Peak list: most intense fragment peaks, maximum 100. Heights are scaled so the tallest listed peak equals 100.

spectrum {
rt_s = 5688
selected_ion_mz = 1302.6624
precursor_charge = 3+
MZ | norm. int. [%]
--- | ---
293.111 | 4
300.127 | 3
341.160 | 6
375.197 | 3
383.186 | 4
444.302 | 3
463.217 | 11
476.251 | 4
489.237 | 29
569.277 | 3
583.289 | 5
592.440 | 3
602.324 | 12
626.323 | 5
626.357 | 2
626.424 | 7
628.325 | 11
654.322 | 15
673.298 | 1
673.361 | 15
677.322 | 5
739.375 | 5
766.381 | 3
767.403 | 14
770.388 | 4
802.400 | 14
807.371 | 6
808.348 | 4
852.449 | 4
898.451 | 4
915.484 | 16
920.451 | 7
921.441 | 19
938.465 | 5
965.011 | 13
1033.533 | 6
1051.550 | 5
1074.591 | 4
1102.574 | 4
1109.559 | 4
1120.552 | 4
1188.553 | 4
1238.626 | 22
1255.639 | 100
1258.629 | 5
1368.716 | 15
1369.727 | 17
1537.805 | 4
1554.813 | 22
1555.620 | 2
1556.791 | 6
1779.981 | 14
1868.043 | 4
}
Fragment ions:
ion	m/z
YE internal	293.111
GNQ internal	300.127
PGW internal	341.160
y3	375.197
b4	463.217
FNTL internal	476.251
y4	489.237
PGWLE internal	583.289
y5	602.324
y11++	628.325
PGWLEA internal	654.322
y6	673.361
y7	802.400
b7-H2O	807.371
b7-NH3	808.348
y8-NH3	898.451
y8	915.484
b8-H2O	920.451
b8-NH3	921.441
b8	938.465
b9-H2O	1033.533
b9	1051.550
b10-H2O	1120.552
y11-NH3	1238.626
y11	1255.639
y12	1368.716
y12 isotope	1369.727
y13	1554.813
Call: AVYEFNTLLSSSTSPATVAGNQIWLPGWLEAINNNK (high)
PTMs: none
Formula: C177H269N45O55
Monoisotopic mass: 3904.9636 Da
Error: +0.5 ppm
Intensity explained: 76%
Bond coverage: 12 of 35
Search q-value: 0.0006
Protein match: Photosystem I P700 chlorophyll a apoprotein A2 (psaB, A0T0M7)
Residues: 469-504
Taxon: Phaeodactylum tricornutum
Neutral mass: 3904.965 Da
Residues the ladder does not order: A1-E4, F5-L8, S10-I23, P26-W28, N34-K36

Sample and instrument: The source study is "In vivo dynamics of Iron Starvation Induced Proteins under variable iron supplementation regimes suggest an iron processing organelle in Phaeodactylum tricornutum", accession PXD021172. Sample origin: Phaeodactylum tricornutum. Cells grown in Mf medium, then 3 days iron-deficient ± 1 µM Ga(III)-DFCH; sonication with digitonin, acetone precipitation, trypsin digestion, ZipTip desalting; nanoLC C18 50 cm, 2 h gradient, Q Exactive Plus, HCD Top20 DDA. Recorded for this sample: material: cells. Digestion of the proteins employed trypsin. Note that the instrument was Q Exactive Plus.